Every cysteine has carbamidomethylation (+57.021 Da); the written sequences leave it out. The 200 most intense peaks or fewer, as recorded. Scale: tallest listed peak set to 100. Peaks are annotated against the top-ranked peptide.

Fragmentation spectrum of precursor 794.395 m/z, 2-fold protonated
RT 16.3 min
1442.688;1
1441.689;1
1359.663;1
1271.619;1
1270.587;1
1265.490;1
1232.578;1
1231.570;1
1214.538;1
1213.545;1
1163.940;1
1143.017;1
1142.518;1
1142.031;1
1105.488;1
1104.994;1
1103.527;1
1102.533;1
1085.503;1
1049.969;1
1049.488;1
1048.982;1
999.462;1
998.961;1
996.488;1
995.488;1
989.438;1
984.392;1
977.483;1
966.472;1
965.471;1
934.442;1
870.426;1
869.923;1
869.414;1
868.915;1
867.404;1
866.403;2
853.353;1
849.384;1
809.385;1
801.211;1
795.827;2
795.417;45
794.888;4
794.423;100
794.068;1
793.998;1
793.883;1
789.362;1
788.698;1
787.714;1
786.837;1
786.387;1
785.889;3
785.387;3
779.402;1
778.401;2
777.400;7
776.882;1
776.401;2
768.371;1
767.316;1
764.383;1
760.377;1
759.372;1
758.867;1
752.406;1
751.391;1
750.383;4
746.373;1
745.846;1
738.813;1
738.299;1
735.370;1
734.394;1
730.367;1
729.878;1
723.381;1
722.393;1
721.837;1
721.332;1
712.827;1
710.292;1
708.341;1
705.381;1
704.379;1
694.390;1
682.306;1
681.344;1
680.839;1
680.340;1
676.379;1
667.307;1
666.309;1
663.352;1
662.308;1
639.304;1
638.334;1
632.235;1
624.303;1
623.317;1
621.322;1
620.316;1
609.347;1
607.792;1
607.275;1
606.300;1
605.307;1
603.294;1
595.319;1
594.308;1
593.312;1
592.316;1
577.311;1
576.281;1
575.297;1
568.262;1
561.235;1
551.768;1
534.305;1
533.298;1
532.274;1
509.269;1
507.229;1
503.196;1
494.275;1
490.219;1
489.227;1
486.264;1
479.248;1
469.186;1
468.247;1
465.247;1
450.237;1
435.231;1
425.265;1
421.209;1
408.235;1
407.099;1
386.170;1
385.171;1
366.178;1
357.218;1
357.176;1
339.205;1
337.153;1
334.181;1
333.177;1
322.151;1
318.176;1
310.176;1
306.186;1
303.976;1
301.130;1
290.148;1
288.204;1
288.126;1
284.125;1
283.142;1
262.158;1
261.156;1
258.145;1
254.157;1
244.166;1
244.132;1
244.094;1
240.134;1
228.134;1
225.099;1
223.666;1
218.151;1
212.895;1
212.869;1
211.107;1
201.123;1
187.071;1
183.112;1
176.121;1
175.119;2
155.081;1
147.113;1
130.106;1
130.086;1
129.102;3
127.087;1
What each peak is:
- y1-H2O, 129.102
- prec-NH3++, 785.889
- prec-H2O++, 785.387
- y8, 866.403
- prec-NH3++ M+1, 786.387
- y12++, 680.340
- y9, 965.471
- y10, 1102.533
- y8 M+1, 867.404
- y3, 318.176
- y11, 1231.570
- y10 M+1, 1103.527
- y2, 261.156
- y5, 593.312
- y12++ M+1, 680.839
- b6-H2O, 704.379
- b6, 722.393
- a2, 201.123
- y1, 147.113
- b4-H2O, 468.247
- b4, 486.264
- y4, 465.247
- b5, 623.317
- y9 M+1, 966.472
- b9, 995.488
- b5-H2O, 605.307
- y1-NH3, 130.086
- y5-NH3, 576.281
- internal VKEH, 494.275
- y12++ M+2, 681.344
- y11 M+1, 1232.578
- y7, 809.385
- y6, 708.341
- a6, 694.390
- b11, 1270.587
- y13++, 729.878
- y10++, 551.768
- b13++ M+1, 721.837
- a5, 595.319
- y11-H2O, 1213.545
- internal VGT, 258.145
- b13++, 721.332
- b6-H2O M+1, 705.381
- internal VGT-H2O, 240.134
- y1-H2O M+1, 130.106
- y10-NH3, 1085.503
- b13 M+1, 1442.688
- b13-NH3++, 712.827
- y11-H2O M+1, 1214.538
- b9-H2O, 977.483
- b2-H2O, 211.107
- b9 M+1, 996.488
- y12, 1359.663
- b5-NH3, 606.300
- y8-NH3, 849.384
- internal EHV, 366.178
- b3, 357.218
- b3-H2O, 339.205
- b13, 1441.689
- y11-H2O++, 607.275
- y2 M+1, 262.158
- y2-NH3, 244.132
Possible identities:
* EVKEHVGTDQFGNK: 0.99
Molecular formula: C68H106N20O24
Bonds covered: 13 of 13
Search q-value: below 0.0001
Source protein: NADH dehydrogenase [ubiquinone] 1 alpha subcomplex assembly factor 2 (NDUFAF2, Q8N183)
Protein's organism: Homo sapiens
Order not shown by the fragments: none

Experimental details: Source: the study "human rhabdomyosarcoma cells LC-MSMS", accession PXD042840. The sample is from Homo sapiens. Conditions of this sample: strain: RD cell line; EV-A71 strain H; material: cells; medium: DMEM with 2% FBS; treatment: EV-A71 infection + vehicle (PBS); dose: MOI 0.01; time: 24 h. The proteins underwent trypsin digestion. Recorded with HCD fragmentation (instrument: Q Exactive HF).